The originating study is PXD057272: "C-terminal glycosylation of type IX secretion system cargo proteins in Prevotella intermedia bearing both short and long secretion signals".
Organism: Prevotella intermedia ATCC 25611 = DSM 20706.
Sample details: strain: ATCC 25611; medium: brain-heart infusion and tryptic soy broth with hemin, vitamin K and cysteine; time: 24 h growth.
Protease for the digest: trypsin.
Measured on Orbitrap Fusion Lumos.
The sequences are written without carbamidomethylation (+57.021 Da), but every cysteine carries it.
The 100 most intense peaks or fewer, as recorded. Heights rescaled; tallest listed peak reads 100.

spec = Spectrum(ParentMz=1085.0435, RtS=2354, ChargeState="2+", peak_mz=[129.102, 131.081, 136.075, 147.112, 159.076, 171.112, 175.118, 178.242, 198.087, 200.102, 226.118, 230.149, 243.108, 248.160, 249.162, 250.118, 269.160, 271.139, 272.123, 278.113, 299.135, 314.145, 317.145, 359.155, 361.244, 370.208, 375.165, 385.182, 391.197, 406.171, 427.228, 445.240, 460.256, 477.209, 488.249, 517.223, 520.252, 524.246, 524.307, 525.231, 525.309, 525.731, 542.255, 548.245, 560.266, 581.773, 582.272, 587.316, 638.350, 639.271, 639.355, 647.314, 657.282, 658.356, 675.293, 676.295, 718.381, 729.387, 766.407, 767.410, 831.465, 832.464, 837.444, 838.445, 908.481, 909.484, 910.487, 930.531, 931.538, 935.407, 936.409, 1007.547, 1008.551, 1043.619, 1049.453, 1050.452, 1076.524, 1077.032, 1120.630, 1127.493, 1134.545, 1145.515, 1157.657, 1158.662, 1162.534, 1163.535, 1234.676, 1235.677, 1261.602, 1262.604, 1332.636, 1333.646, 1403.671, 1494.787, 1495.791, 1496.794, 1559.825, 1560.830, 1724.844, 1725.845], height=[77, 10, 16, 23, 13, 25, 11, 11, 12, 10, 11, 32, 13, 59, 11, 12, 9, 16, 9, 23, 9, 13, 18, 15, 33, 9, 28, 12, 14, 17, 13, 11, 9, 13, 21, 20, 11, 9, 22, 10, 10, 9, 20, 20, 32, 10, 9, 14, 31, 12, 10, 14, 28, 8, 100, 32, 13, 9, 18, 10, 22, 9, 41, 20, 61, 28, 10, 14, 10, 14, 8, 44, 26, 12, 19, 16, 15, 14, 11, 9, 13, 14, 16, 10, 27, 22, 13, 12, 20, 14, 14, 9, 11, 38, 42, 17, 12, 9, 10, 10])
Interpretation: GTGTKDDP(ox)FNIVAAQNYITK (medium)
Assignments: 675.293 -> b7, 129.102 -> y1-H2O, 908.481 -> y8, 248.160 -> y2, 1007.547 -> y9, 1495.791 -> y13 iso1, 837.444 -> y7, 1494.787 -> y13, 361.244 -> y3, 230.149 -> y2-H2O, 676.295 -> b7 iso1, 560.266 -> b6, 638.350 -> y5, 375.165 -> internal-P(ox)FN, 909.484 -> y8 iso1, 657.282 -> b7-H2O, 1162.534 -> b11, 1008.551 -> y9 iso1, 171.112 -> internal-VA, 147.112 -> y1, 278.113 -> internal-NY, 524.307 -> y4, 1163.535 -> b11 iso1, 488.249 -> internal-P(ox)FNI, 1261.602 -> b12, 542.255 -> b6-H2O, 838.445 -> y7 iso1, 1049.453 -> b10, 317.145 -> b4, 766.407 -> y6, 1496.794 -> y13 iso2, 406.171 -> internal-QNY, 271.139 -> internal-AAQ, 1050.452 -> b10 iso1, 136.075 -> imm(Y), 359.155 -> internal-KDD, 1076.524 -> p-NH3++, 391.197 -> internal-NYI, 587.316 -> internal-P(ox)FNIV, 935.407 -> b9, 1145.515 -> b11-NH3, 1332.636 -> b13, 1262.604 -> b12 iso1, 1077.032 -> p-NH3++ iso1, 243.108 -> internal-QN, 1134.545 -> a11, 159.076 -> b2, 314.145 -> internal-AQN, 1234.676 -> y11, 477.209 -> internal-AQNY, 427.228 -> b5-H2O, 198.087 -> b3-H2O, 1235.677 -> y11 iso1, 385.182 -> internal-AAQN, 250.118 -> internal-NY-CO, 1403.671 -> b14, 249.162 -> y2 iso1, 445.240 -> b5, 1120.630 -> y10, 910.487 -> y8 iso2, 639.355 -> y5 iso1, 767.410 -> y6 iso1, 1725.845 -> y15 iso1, 581.773 -> b11++, 525.231 -> b10++, 200.102 -> internal-AQ, 131.081 -> a2, 525.309 -> y4 iso1, 1724.844 -> y15, 582.272 -> b11++ iso1, 1333.646 -> b13 iso1, 299.135 -> b4-H2O, 370.208 -> internal-VAAQ, 525.731 -> b10++ iso1, 936.409 -> b9 iso1, 658.356 -> internal-P(ox)FNIVA